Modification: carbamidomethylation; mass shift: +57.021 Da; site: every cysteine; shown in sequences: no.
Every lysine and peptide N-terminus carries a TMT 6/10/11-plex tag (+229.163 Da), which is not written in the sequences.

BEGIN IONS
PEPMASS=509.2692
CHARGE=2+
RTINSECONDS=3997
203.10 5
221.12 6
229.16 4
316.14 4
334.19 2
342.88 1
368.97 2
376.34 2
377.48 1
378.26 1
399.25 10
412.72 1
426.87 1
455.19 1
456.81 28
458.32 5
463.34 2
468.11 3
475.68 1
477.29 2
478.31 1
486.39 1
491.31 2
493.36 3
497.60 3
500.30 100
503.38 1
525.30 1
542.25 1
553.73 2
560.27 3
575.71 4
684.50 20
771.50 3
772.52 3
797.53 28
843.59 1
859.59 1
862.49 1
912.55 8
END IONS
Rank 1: LDPELDS
Confidence in the match: 0.99
Alternative assignments: none in contention
Chemical formula: C41[13C]4H73N8[15N]O17
Monoisotopic mass: 1016.5229 Da
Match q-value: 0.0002
Protein's organism: Homo sapiens
Precursor neutral mass: 1016.524 Da
Peak annotations: 500.30 [prec-H2O(2+)], 797.53 [b5], 684.50 [b4], 912.55 [b6], 221.12 [y2], 458.32 [b2], 203.10 [y2-H2O], 316.14 [y3-H2O], 560.27 [y5], 463.34 [y4], 334.19 [y3]

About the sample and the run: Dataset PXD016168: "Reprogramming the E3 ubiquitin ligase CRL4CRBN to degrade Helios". Organism of origin: Homo sapiens. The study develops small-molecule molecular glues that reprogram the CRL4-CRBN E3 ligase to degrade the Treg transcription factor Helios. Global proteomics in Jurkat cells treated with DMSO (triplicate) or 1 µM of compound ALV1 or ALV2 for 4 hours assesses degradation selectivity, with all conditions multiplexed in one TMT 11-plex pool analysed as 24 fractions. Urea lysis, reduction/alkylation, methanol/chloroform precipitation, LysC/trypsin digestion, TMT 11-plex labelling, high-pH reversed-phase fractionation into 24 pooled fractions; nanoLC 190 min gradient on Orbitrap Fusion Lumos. Experimental condition: run type: fraction series; strain: Jurkat; material: cells; health: T-cell acute lymphoblastic leukemia cell line; time: 4 hours; tmt channels: vehicle (DMSO) x3, ALV1 1 µM, ALV2 1 µM; fraction: 11. The sample was digested using trypsin. Spectra were acquired by CID fragmentation; the instrument was Orbitrap Fusion Lumos. Expect fragment mass errors of up to 0.5 m/z.